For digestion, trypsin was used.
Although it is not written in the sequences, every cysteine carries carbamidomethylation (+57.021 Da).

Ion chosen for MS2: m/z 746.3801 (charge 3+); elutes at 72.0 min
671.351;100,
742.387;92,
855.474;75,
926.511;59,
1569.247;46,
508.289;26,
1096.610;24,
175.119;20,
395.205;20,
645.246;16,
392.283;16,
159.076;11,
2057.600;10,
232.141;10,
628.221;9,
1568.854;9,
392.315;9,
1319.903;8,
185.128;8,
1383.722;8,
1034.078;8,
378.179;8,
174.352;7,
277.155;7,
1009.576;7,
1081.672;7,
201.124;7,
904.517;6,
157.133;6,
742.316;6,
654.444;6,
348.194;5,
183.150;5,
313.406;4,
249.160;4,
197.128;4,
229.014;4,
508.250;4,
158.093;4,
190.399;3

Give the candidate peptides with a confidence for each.
SAEENNPIGQTGLALAYLYGR (99%)

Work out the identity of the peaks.
175.119 is y1 +R, 232.141 is y2 +G, 395.205 is y3 +Y, 508.289 is y4 +L, 671.351 is y5 +Y, 742.387 is y6 +A, 855.474 is y7 +L, 926.511 is y8 +A, 1096.610 is y10 +GL, 159.076 is b2 +SA, 645.246 is b6, 158.093 is y1-NH3, 378.179 is y3-NH3, 628.221 is b6-NH3, 157.133 is int. LA-CO, 185.128 is int. LA, 249.160 is int. YL-CO, 277.155 is int. YL, 348.194 is int. LAY

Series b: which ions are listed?
b2 and b6.

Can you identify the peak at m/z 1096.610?
m/z 1096.610: y10, the last 10 residues (GLALAYLYGR), charge 1+.